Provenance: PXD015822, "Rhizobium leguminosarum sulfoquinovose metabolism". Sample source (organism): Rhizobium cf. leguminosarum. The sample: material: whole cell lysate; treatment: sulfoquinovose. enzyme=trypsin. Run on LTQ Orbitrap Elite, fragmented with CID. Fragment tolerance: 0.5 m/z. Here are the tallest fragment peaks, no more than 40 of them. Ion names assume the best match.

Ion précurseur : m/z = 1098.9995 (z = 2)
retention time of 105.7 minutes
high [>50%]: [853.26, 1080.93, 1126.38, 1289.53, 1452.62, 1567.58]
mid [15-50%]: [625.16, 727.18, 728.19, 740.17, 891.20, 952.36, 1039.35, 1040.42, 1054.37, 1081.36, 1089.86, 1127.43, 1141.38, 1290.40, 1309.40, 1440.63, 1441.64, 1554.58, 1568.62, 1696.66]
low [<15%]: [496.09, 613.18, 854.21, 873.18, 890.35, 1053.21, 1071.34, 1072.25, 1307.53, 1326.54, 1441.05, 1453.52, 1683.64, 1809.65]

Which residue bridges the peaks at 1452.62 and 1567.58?
The spacing comes out at 114.96. That corresponds to aspartate (D), residue mass 115.03.

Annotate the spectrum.
y4 = 496.09, b6-NH3 = 613.18, y5 = 625.16, b7-H2O = 727.18, b7-NH3 = 728.19, y6 = 740.17, y7 = 853.26, y7 isotope = 854.21, b8-H2O = 890.35, b8-NH3 = 891.20, y8 = 952.36, y9 = 1039.35, y9 isotope = 1040.42, b9-NH3 = 1054.37, b9 = 1071.34, parent-H2O++ = 1089.86, y10 = 1126.38, y10 isotope = 1127.43, b10-NH3 = 1141.38, y11 = 1289.53, y11 isotope = 1290.40, b12-H2O = 1326.54, b13-NH3 = 1440.63, y12 = 1452.62, y12 isotope = 1453.52, b14-H2O = 1554.58, y13 = 1567.58, y13 isotope = 1568.62, b15-H2O = 1683.64, y14 = 1696.66, y15 = 1809.65

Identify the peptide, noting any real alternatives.
QTGTLEDYYSSVLDEFSSR - almost certain, 99%

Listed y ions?
y4, y5, y6, y7, y8, y9, y10, y11, y12, y13, y14 and y15.

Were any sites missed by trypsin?
It has none.

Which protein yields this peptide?
Glycosyl transferase (A4U53_03155, A0A179BT17, Rhizobium leguminosarum), residues 362 to 380 (shared; other genes: 7).

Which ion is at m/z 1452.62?
What appears at m/z 1452.62 is y12, namely the last 12 residues (YYSSVLDEFSSR), charge 1+.